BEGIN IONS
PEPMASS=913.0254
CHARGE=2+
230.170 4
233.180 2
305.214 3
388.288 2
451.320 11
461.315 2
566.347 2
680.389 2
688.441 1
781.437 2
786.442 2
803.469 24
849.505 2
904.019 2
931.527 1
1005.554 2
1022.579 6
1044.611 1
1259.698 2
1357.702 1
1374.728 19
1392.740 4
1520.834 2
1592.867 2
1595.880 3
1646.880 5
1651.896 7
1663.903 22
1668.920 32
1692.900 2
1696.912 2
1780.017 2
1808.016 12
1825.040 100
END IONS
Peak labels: y1 = 451.320; y2 = 566.347; y3 = 680.389; y4 = 781.437; y6 = 1022.579; b1 = 461.315; b3 = 688.441; b4 = 803.469; b5 = 931.527; b6 = 1044.611; b8 = 1259.698; b9 = 1374.728; y6-NH3 = 1005.554; b4-NH3 = 786.442; b9-NH3 = 1357.702; precursor-H2O(2+) = 904.019; precursor = 1825.040; intact tag = 305.214
Candidate sequences:
* (+304.21)-RQVDQLTNDK(+304.21) (0.99)
PTMs: a TMTpro tag on the N-terminus and a TMTpro tag on K10 | Formula: C65[13C]14H135N19[15N]4O25 | Calculated monoisotopic mass: 1824.0351 Da | Precursor mass error: +0.7 ppm | Explained intensity: 64% | Cleavages seen: 8 of 9 | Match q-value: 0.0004 | Observed mass: 1824.036 Da

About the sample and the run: Sampled organism(s): Python bivittatus. Sample details: material: heart ventricle tissue; mixed: pooled feeding timepoints (TMT multiplex). Cleaved with trypsin. The spectra were recorded on Q Exactive HF-X. Processing: isotope clusters collapsed and converted to charge 1; other peaks left as measured.